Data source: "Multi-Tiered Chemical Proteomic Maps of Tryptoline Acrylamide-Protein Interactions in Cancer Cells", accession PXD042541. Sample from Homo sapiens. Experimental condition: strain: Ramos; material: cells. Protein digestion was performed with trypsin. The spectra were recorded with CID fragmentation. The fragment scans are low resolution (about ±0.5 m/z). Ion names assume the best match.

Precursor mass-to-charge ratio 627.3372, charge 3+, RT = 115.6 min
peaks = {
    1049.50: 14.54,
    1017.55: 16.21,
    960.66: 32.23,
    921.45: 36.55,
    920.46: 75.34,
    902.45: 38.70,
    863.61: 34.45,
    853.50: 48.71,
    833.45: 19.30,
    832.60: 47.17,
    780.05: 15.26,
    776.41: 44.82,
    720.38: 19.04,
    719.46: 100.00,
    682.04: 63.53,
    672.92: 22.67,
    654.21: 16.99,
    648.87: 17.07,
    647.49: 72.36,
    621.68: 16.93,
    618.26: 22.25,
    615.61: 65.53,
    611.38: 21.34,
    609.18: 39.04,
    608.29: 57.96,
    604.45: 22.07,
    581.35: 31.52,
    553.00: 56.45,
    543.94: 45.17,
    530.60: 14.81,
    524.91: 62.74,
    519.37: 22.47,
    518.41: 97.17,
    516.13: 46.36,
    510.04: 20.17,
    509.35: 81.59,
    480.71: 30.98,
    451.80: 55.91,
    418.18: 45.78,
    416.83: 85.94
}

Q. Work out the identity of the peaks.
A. y_4 at 518.41; y_5 +E at 647.49; y_6 +E at 776.41; y_7 +S at 863.61; y_8 +G at 920.46; y_9^2 +Q at 524.91; y_10^2 +L at 581.35; b_2 +[+304.2071]-IW at 604.45; b_3 +D at 719.46; b_4 +L at 832.60; b_5 +Q at 960.66; b_6 +G at 1017.55; b_6^2 at 509.35; b_7^2 +S at 553.00; b_9^2 +EE at 682.04; b_11^2 +PV at 780.05; b_12^2 +F at 853.50; b_7-18^2 at 543.94; b_9-18^2 at 672.92; prec-18^3 at 621.68; y_4 iso1 at 519.37; b_3 iso1 at 720.38; b_4 iso1 at 833.45; y_8 iso1 at 921.45

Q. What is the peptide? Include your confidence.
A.
* [+304.2071]-IWDLQGSEEPVFR [0.99]

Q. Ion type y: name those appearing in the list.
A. y4, y5, y6, y7, y8, y9 and y10.

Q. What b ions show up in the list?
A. b2, b3, b4, b5, b6, b7, b9, b11 and b12.

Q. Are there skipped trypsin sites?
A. None present.